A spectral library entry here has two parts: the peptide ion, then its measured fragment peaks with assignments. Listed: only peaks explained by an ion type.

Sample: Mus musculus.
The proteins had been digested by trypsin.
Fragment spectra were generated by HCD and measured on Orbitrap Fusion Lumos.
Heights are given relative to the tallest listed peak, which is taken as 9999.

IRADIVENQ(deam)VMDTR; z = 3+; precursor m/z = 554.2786
picco 175.118: 773 y1, picco 226.080: 1330 int(EN-18), picco 244.091: 1060 int(EN), picco 276.165: 9984 y2
picco 391.191: 1374 y3, picco 456.254: 4250 b4, picco 505.202: 615 y4-17, picco 522.231: 7675 y4
picco 569.337: 9999 b5, picco 621.299: 5532 y5, picco 640.411: 1126 a6, picco 668.405: 6645 b6
picco 750.346: 1570 y6, picco 769.452: 882 a7, picco 797.445: 3830 b7, picco 847.361: 571 y7-17
picco 864.382: 2046 y7, picco 911.488: 3015 b8, picco 975.411: 648 y8-18, picco 976.401: 1105 y8-17
picco 993.420: 1244 y8, picco 1012.540: 1494 a9, picco 1040.530: 2273 b9
Conf.: 99%